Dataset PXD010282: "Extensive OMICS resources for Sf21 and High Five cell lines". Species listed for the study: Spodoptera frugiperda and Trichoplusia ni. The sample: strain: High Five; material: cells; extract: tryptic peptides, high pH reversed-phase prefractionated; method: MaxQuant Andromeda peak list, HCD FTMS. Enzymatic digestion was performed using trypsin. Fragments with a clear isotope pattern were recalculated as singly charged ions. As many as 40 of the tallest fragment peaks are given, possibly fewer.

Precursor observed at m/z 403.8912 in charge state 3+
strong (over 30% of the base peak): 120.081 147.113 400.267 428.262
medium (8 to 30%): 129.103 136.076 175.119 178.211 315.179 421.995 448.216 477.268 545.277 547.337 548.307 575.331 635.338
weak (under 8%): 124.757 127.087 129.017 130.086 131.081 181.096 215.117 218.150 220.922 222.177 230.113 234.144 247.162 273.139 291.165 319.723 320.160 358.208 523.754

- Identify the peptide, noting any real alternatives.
  RTGLFSATQTK
P(correct): 99%
Next best: none found

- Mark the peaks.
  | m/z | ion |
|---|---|
| 428.262 | b4 |
| 120.081 | F immonium |
| 400.267 | a4 |
| 147.113 | y1 |
| 477.268 | y4 |
| 635.338 | y6 |
| 575.331 | b5 |
| 315.179 | b3 |
| 547.337 | a5 |
| 129.103 | y1-H2O |
| 548.307 | y5 |
| 130.086 | y1-NH3 |
| 358.208 | y3-H2O |
| 230.113 | TQ internal |